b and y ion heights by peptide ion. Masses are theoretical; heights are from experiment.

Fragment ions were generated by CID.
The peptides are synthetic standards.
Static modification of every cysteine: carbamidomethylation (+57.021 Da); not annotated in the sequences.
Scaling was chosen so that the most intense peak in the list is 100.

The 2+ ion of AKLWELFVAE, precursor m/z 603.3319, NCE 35
200.14 3 b2
219.10 33 y2
313.22 2 b3
318.17 18 y3
371.22 1 b6²⁺
444.75 2 b7²⁺
465.23 52 y4
494.29 9 b8²⁺
499.30 22 b4
529.81 32 b9²⁺
567.81 12 y9²⁺
578.32 26 y5
628.35 24 b5
707.36 17 y6
741.43 72 b6
888.50 43 b7
893.44 7 y7
987.57 100 b8
1006.52 10 y8
1058.60 59 b9

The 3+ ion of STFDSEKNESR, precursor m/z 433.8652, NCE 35
189.09 8 b2
262.15 4 y2
391.19 1 y3
425.21 7 y7²⁺
482.72 8 y8²⁺
505.24 3 y4
519.72 1 b9²⁺
556.25 100 y9²⁺
606.78 2 y10²⁺

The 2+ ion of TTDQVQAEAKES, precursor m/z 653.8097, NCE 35
203.10 2 b2
235.09 4 y2
318.13 2 b3
363.19 16 y3
434.22 20 y4
446.19 5 b4
536.77 7 b10²⁺
545.26 15 b5
552.76 5 y10²⁺
563.27 10 y5
601.29 100 b11²⁺
603.29 3 y11²⁺
634.30 18 y6
673.32 8 b6
744.35 12 b7
762.36 18 y7
861.43 9 y8
873.39 14 b8
944.43 25 b9
989.49 4 y9
1072.53 19 b10
1104.52 13 y10

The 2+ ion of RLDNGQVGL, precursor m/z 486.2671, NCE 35
189.12 76 y2
270.19 6 b2
288.19 49 y3
342.67 3 b6²⁺
385.22 6 b3
392.21 21 b7²⁺
416.25 3 y4
420.72 75 b8²⁺
473.27 5 y5
499.26 4 b4
556.28 2 b5
587.31 2 y6
684.34 68 b6
702.34 3 y7
783.41 100 b7
840.43 23 b8